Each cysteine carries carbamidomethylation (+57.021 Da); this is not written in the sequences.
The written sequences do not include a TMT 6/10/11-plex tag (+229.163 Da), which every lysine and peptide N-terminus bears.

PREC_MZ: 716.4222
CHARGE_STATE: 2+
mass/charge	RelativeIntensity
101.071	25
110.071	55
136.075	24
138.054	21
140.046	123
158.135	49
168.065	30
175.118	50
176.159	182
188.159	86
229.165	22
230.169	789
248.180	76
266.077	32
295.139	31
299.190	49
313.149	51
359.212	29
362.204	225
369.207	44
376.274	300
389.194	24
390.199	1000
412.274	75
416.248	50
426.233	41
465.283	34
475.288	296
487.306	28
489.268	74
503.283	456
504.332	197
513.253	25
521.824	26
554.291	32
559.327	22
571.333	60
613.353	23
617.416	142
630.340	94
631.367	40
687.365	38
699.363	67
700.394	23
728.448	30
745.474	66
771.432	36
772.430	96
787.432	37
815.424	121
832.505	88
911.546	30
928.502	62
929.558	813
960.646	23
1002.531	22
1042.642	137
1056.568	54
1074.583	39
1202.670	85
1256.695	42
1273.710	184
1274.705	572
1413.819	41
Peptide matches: {"CIPSQLQK": "99%"}
Modified residues: only the fixed ones
Chemical formula: C57[13C]8H112N14[15N]2O17S
Monoisotopic mass: 1430.8321 Da
Precursor error: -1.6 ppm
Intensity explained: 67%
Bonds covered: 7 of 7
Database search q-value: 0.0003
Taxon: Nematostella vectensis
Order not fixed by the main ion series: none
Annotation: [(101.071, "imm Q"), (230.169, "cleaved tag"), (295.139, "PSQ-H2O internal"), (313.149, "PSQ internal"), (362.204, "a1"), (376.274, "y1"), (390.199, "b1"), (426.233, "IPSQ internal"), (465.283, "y6 2+"), (475.288, "a2"), (487.306, "y2-NH3"), (503.283, "b2"), (504.332, "y2"), (521.824, "y7 2+"), (554.291, "PSQLQ internal"), (617.416, "y3"), (687.365, "b4"), (728.448, "y4-NH3"), (745.474, "y4"), (787.432, "a5"), (815.424, "b5"), (832.505, "y5"), (911.546, "y6-H2O"), (928.502, "b6"), (929.558, "y6"), (1042.642, "y7"), (1056.568, "b7")]

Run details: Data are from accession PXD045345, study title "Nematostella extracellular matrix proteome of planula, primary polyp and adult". The sample was prepared from Nematostella vectensis. Sample details: material: decellularized mesoglea (extracellular matrix). Proteolytic enzyme: trypsin. Acquisition instrument: Q Exactive.